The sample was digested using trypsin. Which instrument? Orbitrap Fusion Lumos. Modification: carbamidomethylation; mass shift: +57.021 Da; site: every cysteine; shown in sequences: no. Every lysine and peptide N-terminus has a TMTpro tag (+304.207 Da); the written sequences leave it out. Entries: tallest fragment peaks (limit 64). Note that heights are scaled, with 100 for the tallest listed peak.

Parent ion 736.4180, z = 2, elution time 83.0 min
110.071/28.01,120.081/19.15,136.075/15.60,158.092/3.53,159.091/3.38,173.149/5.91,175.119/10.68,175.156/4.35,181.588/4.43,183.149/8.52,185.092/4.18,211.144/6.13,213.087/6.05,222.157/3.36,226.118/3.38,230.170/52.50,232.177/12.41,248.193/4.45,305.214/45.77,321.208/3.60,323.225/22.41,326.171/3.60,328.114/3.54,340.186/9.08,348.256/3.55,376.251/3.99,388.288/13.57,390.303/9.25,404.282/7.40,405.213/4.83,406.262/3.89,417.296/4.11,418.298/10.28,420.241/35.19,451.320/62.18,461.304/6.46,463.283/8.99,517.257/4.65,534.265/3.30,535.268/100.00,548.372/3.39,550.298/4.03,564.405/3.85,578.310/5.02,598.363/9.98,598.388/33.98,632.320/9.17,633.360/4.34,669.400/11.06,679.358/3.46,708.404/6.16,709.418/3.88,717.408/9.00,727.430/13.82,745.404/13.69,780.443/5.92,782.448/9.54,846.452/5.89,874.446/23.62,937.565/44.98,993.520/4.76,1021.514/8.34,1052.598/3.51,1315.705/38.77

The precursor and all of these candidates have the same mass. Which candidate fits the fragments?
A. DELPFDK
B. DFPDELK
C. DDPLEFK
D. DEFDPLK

C - DDPLEFK. Matched b and y ions per candidate: 4 for A, 5 for B, 11 for C and 5 for D.

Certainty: secure
Fragment matches: 451.320 y1 | 598.388 y2 | 727.430 y3 | 937.565 y5 | 1052.598 y6 | 420.241 b1 | 535.268 b2 | 632.320 b3 | 745.404 b4 | 874.446 b5 | 1021.514 b6 | 709.418 y3-H2O | 517.257 b2-H2O | 717.408 a4 | 846.452 a5 | 993.520 a6 | 183.149 internal PL-CO | 185.092 internal DP-CO | 211.144 internal PL | 213.087 internal DP | 326.171 internal DPL | 340.186 internal PLE | 120.081 imm. F | 305.214 tag ion